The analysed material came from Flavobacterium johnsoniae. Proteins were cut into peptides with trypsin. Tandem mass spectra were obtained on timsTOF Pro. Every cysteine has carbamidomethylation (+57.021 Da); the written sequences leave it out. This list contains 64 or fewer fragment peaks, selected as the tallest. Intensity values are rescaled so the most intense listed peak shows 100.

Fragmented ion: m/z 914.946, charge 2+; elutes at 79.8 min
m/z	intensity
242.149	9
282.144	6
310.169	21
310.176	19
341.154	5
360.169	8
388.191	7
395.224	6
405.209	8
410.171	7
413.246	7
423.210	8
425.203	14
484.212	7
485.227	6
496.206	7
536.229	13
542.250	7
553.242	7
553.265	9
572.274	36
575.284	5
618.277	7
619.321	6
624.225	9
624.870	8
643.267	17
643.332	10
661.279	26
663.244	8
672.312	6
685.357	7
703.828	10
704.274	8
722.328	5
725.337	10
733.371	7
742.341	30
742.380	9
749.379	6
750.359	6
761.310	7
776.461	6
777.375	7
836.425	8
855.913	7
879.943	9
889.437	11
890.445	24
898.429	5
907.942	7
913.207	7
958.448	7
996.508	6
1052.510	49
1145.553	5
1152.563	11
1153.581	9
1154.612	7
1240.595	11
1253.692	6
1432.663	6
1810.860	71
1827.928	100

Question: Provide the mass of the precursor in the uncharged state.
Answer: It comes to 1827.877 Da, via (m/z − 1.00728) × 2.

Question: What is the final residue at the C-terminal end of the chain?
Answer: Lysine, written K.

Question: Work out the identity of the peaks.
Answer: 310.18 [y2+]; 425.20 [y3+]; 572.27 [y4+]; 685.36 [y5+]; 889.44 [y7+]; 1052.51 [y8+]; 242.15 [b2+]; 405.21 [b3+]; 777.38 [b7+]; 703.83 [y12-H2O++]; 388.19 [b3-NH3+]; 661.28 [b6-NH3+]; 1240.60 [b11-NH3+]; 749.38 [a7+]

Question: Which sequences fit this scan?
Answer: QIYGDTVYGFLFDYK
Confidence in the match: 99%
Other contenders: none in contention

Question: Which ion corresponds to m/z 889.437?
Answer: Peak m/z 889.437 -> y7+: the last 7 residues (GFLFDYK), charge 1+.

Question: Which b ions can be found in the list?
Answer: b2, b3 and b7.